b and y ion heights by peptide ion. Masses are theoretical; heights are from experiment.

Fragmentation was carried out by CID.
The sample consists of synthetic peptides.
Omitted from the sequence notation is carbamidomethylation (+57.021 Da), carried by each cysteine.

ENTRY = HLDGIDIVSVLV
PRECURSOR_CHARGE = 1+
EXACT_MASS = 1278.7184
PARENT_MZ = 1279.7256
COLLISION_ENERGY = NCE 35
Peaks
366.177=0.2% <b(3)>
423.199=0.5% <b(4)>
536.283=2.6% <b(5)>
629.423=0.2% <y(6)>
651.310=11.8% <b(6)>
764.394=14.1% <b(7)>
863.462=39.5% <b(8)>
914.556=1.1% <y(9)>
950.494=13.7% <b(9)>
1049.563=96.2% <b(10)>
1162.647=100.0% <b(11)>

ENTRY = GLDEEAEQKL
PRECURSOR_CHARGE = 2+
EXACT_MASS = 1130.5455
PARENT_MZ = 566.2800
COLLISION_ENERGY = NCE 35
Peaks
171.113=7.3% <b(2)>
260.197=20.1% <y(2)>
286.140=12.9% <b(3)>
359.193=1.2% <y(6)++>
388.255=15.0% <y(3)>
415.182=14.1% <b(4)>
481.227=23.8% <y(8)++>
500.733=100.0% <b(9)++>
517.298=29.2% <y(4)>
537.769=76.2% <y(9)++>
544.225=29.2% <b(5)>
588.335=26.6% <y(5)>
615.262=34.8% <b(6)>
717.378=24.5% <y(6)>
744.305=28.5% <b(7)>
846.420=20.3% <y(7)>
872.363=47.4% <b(8)>
961.447=39.5% <y(8)>
1000.458=33.7% <b(9)>
1074.531=0.8% <y(9)>

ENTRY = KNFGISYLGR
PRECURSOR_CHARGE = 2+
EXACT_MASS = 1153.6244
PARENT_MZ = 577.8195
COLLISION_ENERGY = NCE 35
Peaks
175.119=1.0% <y(1)>
232.140=3.5% <y(2)>
243.145=6.2% <b(2)>
298.164=0.2% <y(5)++>
345.224=5.5% <y(3)>
390.214=3.6% <b(3)>
447.235=3.0% <b(4)>
456.751=4.6% <y(8)++>
462.253=0.5% <b(8)++>
508.288=6.6% <y(4)>
513.772=1.4% <y(9)++>
560.319=16.8% <b(5)>
595.320=36.2% <y(5)>
647.351=2.8% <b(6)>
708.404=11.8% <y(6)>
765.425=39.4% <y(7)>
810.414=2.4% <b(7)>
912.494=60.4% <y(8)>
923.499=5.0% <b(8)>
980.520=2.3% <b(9)>
1026.537=100.0% <y(9)>

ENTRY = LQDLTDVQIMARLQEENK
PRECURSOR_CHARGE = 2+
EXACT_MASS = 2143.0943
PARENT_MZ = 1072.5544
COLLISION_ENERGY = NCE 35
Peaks
357.177=15.8% <b(3)>
390.198=5.2% <y(3)>
470.261=4.2% <b(4)>
519.241=20.1% <y(4)>
571.309=3.6% <b(5)>
616.327=3.8% <y(10)++>
647.299=7.5% <y(5)>
680.356=3.6% <y(11)++>
686.336=19.0% <b(6)>
692.866=1.3% <b(12)++>
729.890=11.8% <y(12)++>
749.408=1.2% <b(13)++>
760.384=21.1% <y(6)>
785.404=15.5% <b(7)>
787.404=11.2% <y(13)++>
813.438=3.6% <b(14)++>
837.928=12.2% <y(14)++>
877.959=5.5% <b(15)++>
894.470=100.0% <y(15)++>
913.463=11.7% <b(8)>
916.485=36.6% <y(7)>
942.480=11.8% <b(16)++>
951.983=40.0% <y(16)++>
987.522=38.9% <y(8)>
1016.012=3.7% <y(17)++>
1026.547=9.2% <b(9)>
1118.562=60.4% <y(9)>
1157.587=5.9% <b(10)>
1228.624=4.0% <b(11)>
1231.646=36.8% <y(10)>
1359.705=45.8% <y(11)>
1384.725=28.9% <b(12)>
1458.773=63.0% <y(12)>
1497.809=16.9% <b(13)>
1573.800=19.0% <y(13)>
1625.868=30.7% <b(14)>
1674.848=10.5% <y(14)>
1754.911=23.5% <b(15)>
1787.932=1.0% <y(15)>
1883.953=19.1% <b(16)>
1902.959=5.6% <y(16)>
1997.996=2.5% <b(17)>

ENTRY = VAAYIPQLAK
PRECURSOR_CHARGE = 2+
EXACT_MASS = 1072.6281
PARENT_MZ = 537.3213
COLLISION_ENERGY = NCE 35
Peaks
171.113=15.6% <b(2)>
218.150=2.0% <y(2)>
242.150=14.6% <b(3)>
278.676=0.1% <y(5)++>
331.234=2.4% <y(3)>
335.218=0.9% <y(6)++>
405.213=18.4% <b(4)>
416.750=0.7% <y(7)++>
452.269=22.6% <y(8)++>
459.293=1.3% <y(4)>
487.787=6.5% <y(9)++>
518.297=50.7% <b(5)>
556.345=100.0% <y(5)>
615.350=1.0% <b(6)>
669.429=49.7% <y(6)>
743.409=2.0% <b(7)>
832.493=44.3% <y(7)>
856.493=3.8% <b(8)>
903.530=84.1% <y(8)>
927.530=5.0% <b(9)>
974.567=6.7% <y(9)>

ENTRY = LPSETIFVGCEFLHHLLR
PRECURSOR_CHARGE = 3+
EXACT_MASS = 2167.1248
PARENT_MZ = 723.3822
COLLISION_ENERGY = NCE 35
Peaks
201.147=0.1% <y(3)++>
211.144=1.6% <b(2)>
288.203=2.7% <y(2)>
298.176=0.7% <b(3)>
338.206=2.1% <y(5)++>
394.748=1.2% <y(6)++>
401.287=2.7% <y(3)>
427.219=2.4% <b(4)>
468.282=2.9% <y(7)++>
528.266=3.9% <b(5)>
538.346=8.2% <y(4)>
612.819=4.3% <y(9)++>
641.330=21.0% <y(10)++>
641.350=21.0% <b(6)>
675.405=9.5% <y(5)>
690.864=12.5% <y(11)++>
764.398=31.7% <y(12)++>
788.419=5.2% <b(7)>
788.489=5.2% <y(6)>
815.900=1.7% <b(14)++>
820.940=27.8% <y(13)++>
871.464=34.3% <y(14)++>
884.430=2.3% <b(15)++>
887.487=2.1% <b(8)>
935.985=21.9% <y(15)++>
940.972=4.7% <b(16)++>
944.509=1.3% <b(9)>
979.501=100.0% <y(16)++>
997.514=5.9% <b(17)++>
1028.028=24.8% <y(17)++>
1064.600=1.4% <y(8)>
1104.539=1.0% <b(10)>
1224.631=0.5% <y(9)>
1233.582=2.4% <b(11)>
1281.652=1.9% <y(10)>
1380.650=1.2% <b(12)>
1380.720=1.2% <y(11)>
1493.734=0.3% <b(13)>
1527.789=0.2% <y(12)>
1630.793=0.1% <b(14)>
1741.921=0.1% <y(14)>
1880.936=0.1% <b(16)>

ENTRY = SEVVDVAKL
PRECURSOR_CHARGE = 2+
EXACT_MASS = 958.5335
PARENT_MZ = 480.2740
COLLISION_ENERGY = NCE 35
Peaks
217.082=66.6% <b(2)>
260.197=15.8% <y(2)>
273.168=0.1% <y(5)++>
316.150=33.4% <b(3)>
322.703=0.3% <y(6)++>
331.234=10.7% <y(3)>
372.237=6.1% <y(7)++>
414.727=72.1% <b(8)++>
415.219=72.1% <b(4)>
430.302=8.2% <y(4)>
436.758=0.9% <y(8)++>
530.246=6.9% <b(5)>
545.329=34.3% <y(5)>
629.314=12.5% <b(6)>
644.398=62.4% <y(6)>
700.351=40.0% <b(7)>
743.466=100.0% <y(7)>
828.446=42.8% <b(8)>
872.509=0.4% <y(8)>

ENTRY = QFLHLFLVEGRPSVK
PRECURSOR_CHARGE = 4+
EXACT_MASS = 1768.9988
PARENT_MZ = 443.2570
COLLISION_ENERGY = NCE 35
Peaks
147.113=3.4% <y(1)>
167.110=0.1% <y(3)++>
196.127=0.1% <y(5)+++>
215.134=0.7% <y(6)+++>
215.637=0.7% <y(4)++>
246.181=0.5% <y(2)>
258.149=2.3% <y(7)+++>
263.642=0.4% <b(4)++>
276.134=1.3% <b(2)>
291.171=7.1% <y(8)+++>
293.687=0.1% <y(5)++>
320.184=1.7% <b(5)++>
322.198=100.0% <y(6)++>
328.866=4.8% <y(9)+++>
333.213=0.4% <y(3)>
377.889=9.1% <y(10)+++>
386.719=29.8% <y(7)++>
389.218=0.6% <b(3)>
393.719=1.5% <b(6)++>
415.584=31.1% <y(11)+++>
430.266=3.2% <y(4)>
436.253=46.2% <y(8)++>
447.587=0.1% <b(11)+++>
450.261=0.4% <b(7)++>
461.270=16.3% <y(12)+++>
492.795=56.9% <y(9)++>
498.965=8.1% <y(13)+++>
499.795=18.2% <b(8)++>
526.277=7.9% <b(4)>
541.972=10.6% <b(14)+++>
564.316=6.1% <b(9)++>
566.330=39.2% <y(10)++>
592.827=0.4% <b(10)++>
622.872=21.0% <y(11)++>
639.361=0.8% <b(5)>
643.389=2.5% <y(6)>
670.877=0.3% <b(11)++>
691.401=0.4% <y(12)++>
719.404=0.1% <b(12)++>
747.943=0.3% <y(13)++>
762.920=0.7% <b(13)++>
772.431=3.3% <y(7)>
786.430=0.6% <b(6)>
812.454=0.1% <b(14)++>
821.477=0.1% <y(14)++>
871.500=1.1% <y(8)>
899.514=0.4% <b(7)>
984.584=0.1% <y(9)>
998.582=0.2% <b(8)>

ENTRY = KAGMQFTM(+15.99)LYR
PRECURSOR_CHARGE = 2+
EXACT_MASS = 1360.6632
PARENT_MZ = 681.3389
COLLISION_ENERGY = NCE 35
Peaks
200.139=1.5% <b(2)>
257.161=2.6% <b(3)>
332.168=1.3% <b(6)++>
338.182=9.8% <y(2)>
350.178=0.9% <y(5)++>
388.201=6.9% <b(4)>
451.266=11.4% <y(3)>
456.209=2.2% <b(8)++>
487.742=3.3% <y(7)++>
516.260=10.5% <b(5)>
553.262=10.8% <y(8)++>
581.773=6.4% <y(9)++>
594.283=6.0% <b(10)++>
598.302=6.6% <y(4)>
617.291=45.3% <y(10)++>
663.328=54.7% <b(6)>
699.349=6.7% <y(5)>
764.376=3.7% <b(7)>
846.418=13.6% <y(6)>
911.411=5.6% <b(8)>
974.476=13.8% <y(7)>
1024.495=6.6% <b(9)>
1105.517=5.0% <y(8)>
1162.538=30.4% <y(9)>
1187.559=15.3% <b(10)>
1233.575=100.0% <y(10)>